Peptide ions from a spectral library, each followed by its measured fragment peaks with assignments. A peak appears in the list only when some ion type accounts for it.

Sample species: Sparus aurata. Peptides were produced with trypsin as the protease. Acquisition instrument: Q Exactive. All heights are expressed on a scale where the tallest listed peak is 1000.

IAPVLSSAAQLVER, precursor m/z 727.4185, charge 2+
[101.071, 161] "imm. Q",
[102.055, 113] "imm. E",
[157.133, 122] "a2",
[169.097, 99] "AP internal",
[169.133, 1000] "PV-CO internal",
[173.128, 116] "LS-CO internal",
[175.119, 280] "y1",
[183.113, 62] "LS-H2O internal",
[185.128, 150] "b2",
[185.164, 58] "VL-CO internal",
[197.128, 924] "PV internal",
[201.123, 153] "LS internal",
[213.159, 47] "VL internal",
[229.118, 87] "VE internal",
[242.150, 57] "QL internal",
[268.165, 108] "APV internal",
[282.180, 110] "b3",
[304.160, 60] "y2",
[310.212, 285] "PVL internal",
[353.254, 50] "a4",
[381.248, 132] "b4",
[397.244, 86] "PVLS internal",
[403.229, 69] "y3",
[516.314, 70] "y4",
[537.301, 50] "y10++",
[635.360, 208] "y12++",
[644.371, 85] "y5",
[715.409, 255] "y6",
[786.444, 253] "y7",
[873.477, 382] "y8",
[960.508, 956] "y9",
[1073.593, 924] "y10",
[1172.661, 207] "y11",
[1269.721, 123] "y12"
Certainty: 90%

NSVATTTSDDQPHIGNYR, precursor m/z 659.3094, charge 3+
[136.075, 99] "imm. Y",
[171.112, 72] "VA internal",
[173.091, 73] "AT internal",
[174.086, 292] "a2",
[175.118, 223] "y1",
[184.070, 168] "b2-H2O",
[202.081, 490] "b2",
[223.154, 527] "HI-CO internal",
[235.117, 87] "PH internal",
[244.091, 88] "DQ internal",
[251.149, 819] "HI internal",
[283.138, 374] "b3-H2O",
[284.122, 107] "b3-NH3",
[301.148, 503] "b3",
[320.170, 78] "y2-H2O",
[338.180, 250] "y2",
[428.722, 107] "y7++",
[484.239, 115] "y8-NH3++",
[509.244, 638] "y4",
[550.260, 106] "y9++",
[622.327, 262] "y5",
[651.291, 164] "y11++",
[701.816, 242] "y12++",
[752.340, 210] "y13++",
[759.384, 143] "y6",
[802.862, 222] "y14++",
[829.375, 90] "y15-H2O++",
[838.386, 360] "y15++",
[856.436, 1000] "y7",
[967.468, 87] "y8-NH3",
[984.494, 188] "y8",
[1099.520, 120] "y9",
[1214.549, 124] "y10",
[1301.575, 196] "y11",
[1402.624, 103] "y12"
Certainty: 99%